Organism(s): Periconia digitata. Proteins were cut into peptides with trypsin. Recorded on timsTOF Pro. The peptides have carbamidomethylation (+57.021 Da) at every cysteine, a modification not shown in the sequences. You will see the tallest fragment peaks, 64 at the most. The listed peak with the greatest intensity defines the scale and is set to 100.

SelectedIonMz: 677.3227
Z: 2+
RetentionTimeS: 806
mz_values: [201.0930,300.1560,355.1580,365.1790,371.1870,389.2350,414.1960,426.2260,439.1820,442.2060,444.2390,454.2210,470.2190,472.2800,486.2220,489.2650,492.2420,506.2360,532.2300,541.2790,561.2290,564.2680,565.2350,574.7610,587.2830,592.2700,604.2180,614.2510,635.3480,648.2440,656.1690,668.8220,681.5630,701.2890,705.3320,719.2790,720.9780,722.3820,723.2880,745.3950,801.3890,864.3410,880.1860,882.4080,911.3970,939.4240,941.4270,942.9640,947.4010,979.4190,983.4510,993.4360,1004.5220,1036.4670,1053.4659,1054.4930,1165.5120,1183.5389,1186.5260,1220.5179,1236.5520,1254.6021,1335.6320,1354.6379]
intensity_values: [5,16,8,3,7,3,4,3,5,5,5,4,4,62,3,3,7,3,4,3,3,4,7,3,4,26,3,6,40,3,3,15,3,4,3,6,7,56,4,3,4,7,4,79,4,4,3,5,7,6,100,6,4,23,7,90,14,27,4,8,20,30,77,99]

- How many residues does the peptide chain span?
  It contains 12 residues.

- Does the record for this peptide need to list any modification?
  Negative.

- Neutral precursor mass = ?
  Neutral mass: 1352.631 Da; formula: (m/z − 1.00728) × 2.

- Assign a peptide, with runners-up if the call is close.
  VAEATCSYPVTR, firm, 99%

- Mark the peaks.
  y8 at 983.4510; y9 at 1054.4930; y7 at 882.4080; y4 at 472.2800; y6 at 722.3820; y5 at 635.3480; y11 at 1254.6021; y10 at 1183.5389; y10^2 at 592.2700; y11-H2O at 1236.5520; b3 at 300.1560; prec-NH3^2 at 668.8220; y10-H2O at 1165.5120; b8-H2O at 864.3410; y8^2 at 492.2420; b4 at 371.1870; b6-H2O at 614.2510; b9 at 979.4190; b7-H2O at 701.2890; b5-H2O at 454.2210

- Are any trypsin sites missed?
  Missed sites: 0.

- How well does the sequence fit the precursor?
  The m/z calculates to 677.3270, so the error is -6.4 ppm.

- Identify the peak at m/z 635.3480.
  m/z 635.3480 is due to y5, that is, the last 5 residues (YPVTR), charge 1+.

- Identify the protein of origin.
  WD40 repeat-like protein (PDIGIT_LOCUS9979, A0A9W4XMC2), residues 399 to 410.